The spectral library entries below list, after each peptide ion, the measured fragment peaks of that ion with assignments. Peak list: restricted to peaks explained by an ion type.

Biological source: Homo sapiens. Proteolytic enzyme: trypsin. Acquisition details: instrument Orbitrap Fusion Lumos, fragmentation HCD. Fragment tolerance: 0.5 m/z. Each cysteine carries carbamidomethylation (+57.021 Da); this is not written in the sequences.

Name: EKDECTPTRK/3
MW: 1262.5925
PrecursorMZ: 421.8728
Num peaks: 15
129.06 589 y1-H2O
147.06 159 y1
187.10 69 b3²⁺
240.10 124 b2-H2O
251.65 101 b4²⁺ or y4²⁺
258.14 155 b2
355.16 200 b3-H2O
404.20 319 y3
405.18 121 y3 iso1
416.00 373 prec-H2O³⁺
484.25 185 b4-H2O or y4-NH3
501.35 999 y4
503.74 169 y8²⁺
567.79 71 y9²⁺
602.34 80 y5
Match confidence: 99%

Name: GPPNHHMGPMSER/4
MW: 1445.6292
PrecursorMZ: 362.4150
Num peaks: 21
110.13 115 immonium H
127.08 435 a2
155.05 256 b2
158.07 82 y1-NH3
175.12 668 y1
286.22 98 y2-H2O
304.21 223 y2
349.17 123 b4-NH3
373.23 82 y3-H2O
386.19 149 b7²⁺
391.24 999 y3
392.23 213 y3 iso1
414.66 580 b8²⁺
463.22 140 b9²⁺
486.26 124 b5-NH3
522.25 397 y4
523.25 95 y4 iso1
658.27 72 y6-H2O
676.33 115 y6
789.35 72 y7-H2O
828.36 68 b8
Match confidence: 99%

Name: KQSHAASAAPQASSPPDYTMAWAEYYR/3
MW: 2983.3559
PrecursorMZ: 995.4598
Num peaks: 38
426.73 40 b9²⁺
453.27 34 a4
501.31 53 y3
539.29 123 b11²⁺
574.86 141 b12²⁺
609.38 85 b13-H2O²⁺
618.37 62 b13²⁺
623.36 54 b6
630.31 62 y4
652.83 122 b14-H2O²⁺
661.89 71 b14²⁺
701.35 118 y5
781.37 66 b8
831.92 999 y13²⁺
852.48 331 b9
853.38 166 b9 iso1
887.42 114 y6
888.41 34 y6 iso1
897.84 55 b18²⁺
958.45 81 y7
959.43 49 y7 iso1
1049.45 51 b21²⁺
1067.46 98 y18²⁺
1077.60 49 b11
1089.47 63 y8
1090.51 47 y8 iso1
1148.58 74 b12
1190.50 83 y9
1191.52 52 y9 iso1
1235.58 86 b13
1304.63 150 b14-H2O
1305.63 104 b14-H2O iso1
1322.65 244 b14
1323.61 177 b14 iso1
1353.61 52 y10
1565.69 35 y12
1662.73 52 y13
1663.75 33 y13 iso1
Match confidence: 99%